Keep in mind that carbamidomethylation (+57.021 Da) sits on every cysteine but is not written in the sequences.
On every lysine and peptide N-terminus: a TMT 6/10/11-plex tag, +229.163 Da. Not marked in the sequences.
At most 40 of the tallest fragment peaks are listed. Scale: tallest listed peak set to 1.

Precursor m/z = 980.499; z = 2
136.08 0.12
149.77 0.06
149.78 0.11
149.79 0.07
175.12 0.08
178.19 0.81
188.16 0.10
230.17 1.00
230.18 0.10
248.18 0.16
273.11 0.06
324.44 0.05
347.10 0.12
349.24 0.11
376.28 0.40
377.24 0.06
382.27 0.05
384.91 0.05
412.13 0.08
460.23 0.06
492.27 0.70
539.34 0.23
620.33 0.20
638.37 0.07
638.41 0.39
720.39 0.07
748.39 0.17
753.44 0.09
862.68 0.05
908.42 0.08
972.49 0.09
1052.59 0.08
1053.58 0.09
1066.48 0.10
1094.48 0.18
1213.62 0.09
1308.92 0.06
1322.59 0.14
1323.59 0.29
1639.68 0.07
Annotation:
376.28 y1 +K
539.34 y2 +Y
638.41 y3 +V
753.44 y4 +D
1052.59 y7 +GEL
377.24 b1 +F
492.27 b2 +D
620.33 b3 +Q
748.39 b4 +Q
908.42 b5 +C
1094.48 b7 +GE
1322.59 b9 +LD
349.24 a1
720.39 a4
1066.48 a7
347.10 internal CGE
136.08 imm Y
230.17 whole tag
1053.58 y7 13C
Peptide matches:
1. FDQQCGELDVYK (confidence 0.99)
PTMs: only the fixed ones
Chemical formula: C81[13C]8H136N18[15N]2O27S
Calculated monoisotopic mass: 1958.9814 Da
Bond coverage: 10 of 11
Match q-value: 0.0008
Source protein: Guanylate cyclase soluble subunit alpha-1 (GUCY1A1, Q02108)
Position in protein: 513-524
Measured neutral mass: 1958.983 Da
Order not shown by the fragments: G6-E7

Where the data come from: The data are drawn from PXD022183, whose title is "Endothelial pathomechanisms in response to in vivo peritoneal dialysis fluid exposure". The biological source of the sample is Homo sapiens. Proteins were proteolysed with trypsin. Mass spectrometer: Q Exactive. Fragmentation method: HCD.